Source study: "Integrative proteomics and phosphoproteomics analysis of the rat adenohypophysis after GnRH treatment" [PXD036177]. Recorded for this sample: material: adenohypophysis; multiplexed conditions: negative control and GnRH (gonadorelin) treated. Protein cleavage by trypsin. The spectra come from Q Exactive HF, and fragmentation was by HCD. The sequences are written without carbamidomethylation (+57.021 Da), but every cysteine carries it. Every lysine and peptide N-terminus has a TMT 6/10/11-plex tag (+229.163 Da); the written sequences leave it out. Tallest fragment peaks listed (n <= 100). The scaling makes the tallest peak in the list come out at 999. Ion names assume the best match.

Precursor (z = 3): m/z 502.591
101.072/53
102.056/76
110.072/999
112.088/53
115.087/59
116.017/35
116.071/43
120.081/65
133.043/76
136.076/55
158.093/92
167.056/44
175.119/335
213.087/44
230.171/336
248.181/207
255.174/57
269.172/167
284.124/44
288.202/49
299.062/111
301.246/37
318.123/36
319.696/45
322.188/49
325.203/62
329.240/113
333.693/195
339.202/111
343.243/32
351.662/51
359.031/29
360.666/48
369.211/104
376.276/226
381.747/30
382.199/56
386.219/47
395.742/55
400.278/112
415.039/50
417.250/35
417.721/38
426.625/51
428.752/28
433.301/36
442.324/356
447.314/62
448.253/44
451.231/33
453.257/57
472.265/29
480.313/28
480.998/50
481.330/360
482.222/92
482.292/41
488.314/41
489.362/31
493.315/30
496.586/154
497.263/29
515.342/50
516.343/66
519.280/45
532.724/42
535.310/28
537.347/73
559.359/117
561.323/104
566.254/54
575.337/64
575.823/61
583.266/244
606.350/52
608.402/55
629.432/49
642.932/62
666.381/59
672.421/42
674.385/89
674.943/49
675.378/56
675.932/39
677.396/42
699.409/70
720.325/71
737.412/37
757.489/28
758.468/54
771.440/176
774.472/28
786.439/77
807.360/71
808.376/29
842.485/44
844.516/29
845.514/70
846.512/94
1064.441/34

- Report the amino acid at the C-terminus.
  Arginine, i.e. R.

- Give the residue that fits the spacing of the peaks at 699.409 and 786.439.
  The observed gap, 87.030, agrees with the residue mass of serine (S), 87.032.

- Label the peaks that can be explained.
  immonium H = 110.072 | immonium R-NH3 = 112.088 | immonium F = 120.081 | immonium C(cam) = 133.043 | y1-NH3 = 158.093 | y1 = 175.119 | cleaved tag = 230.171 | a1 = 301.246 | y2-NH3 = 318.123 | b1 = 329.240 | y5-H2O(2+) = 351.662 | y5(2+) = 360.666 | b2 = 442.324 | y3 = 482.222 | parent-H2O(3+) = 496.586 | y8(2+) = 532.724 | y4 = 583.266 | b4 = 699.409 | y5 = 720.325 | b5 = 786.439 | y6 = 807.360 | y8 = 1064.441

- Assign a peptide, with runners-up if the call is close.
  VLPCSHTFCR
How sure: 99%